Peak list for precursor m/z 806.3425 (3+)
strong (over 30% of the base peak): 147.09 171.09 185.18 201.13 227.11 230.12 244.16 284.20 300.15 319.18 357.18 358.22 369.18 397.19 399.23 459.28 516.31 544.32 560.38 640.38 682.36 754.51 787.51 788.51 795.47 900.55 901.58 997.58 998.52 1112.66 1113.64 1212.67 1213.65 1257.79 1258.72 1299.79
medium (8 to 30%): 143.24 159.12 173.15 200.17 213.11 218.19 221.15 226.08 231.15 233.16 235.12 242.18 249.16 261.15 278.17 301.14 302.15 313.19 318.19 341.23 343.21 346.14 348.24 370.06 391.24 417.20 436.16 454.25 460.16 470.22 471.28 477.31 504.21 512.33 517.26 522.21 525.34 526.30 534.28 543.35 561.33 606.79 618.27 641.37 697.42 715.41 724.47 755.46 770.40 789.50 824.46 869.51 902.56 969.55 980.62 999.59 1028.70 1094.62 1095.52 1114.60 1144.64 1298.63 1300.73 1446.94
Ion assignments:
- 147.09: y1
- 278.17: y2
- 522.21: y4
- 682.36: y5
- 795.47: y6
- 512.33: y8 2+
- 1298.63: y10
- 560.38: b10 2+
- 640.38: b11 2+
- 261.15: y2-NH3
Sequence: IC[+57.0215]VC[+57.0215]DTGTVLC[+57.0215]DDIIC[+57.0215]EDMK
Estimated confidence: 0.90
Mods: carbamidomethylation on C2, carbamidomethylation on C4, carbamidomethylation on C11 and carbamidomethylation on C16
Chemical formula: C96H161N25O37S5
Theoretical neutral mass: 2416.0089 Da
Error: -1.3 ppm
Intensity explained: 10%
Order taken from the database: I1-L10, D13-I14, E17-D18

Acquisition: Proteolytic enzyme: trypsin. Frag. method: HCD. Fragment masses are of low resolution, good to about 0.5 m/z.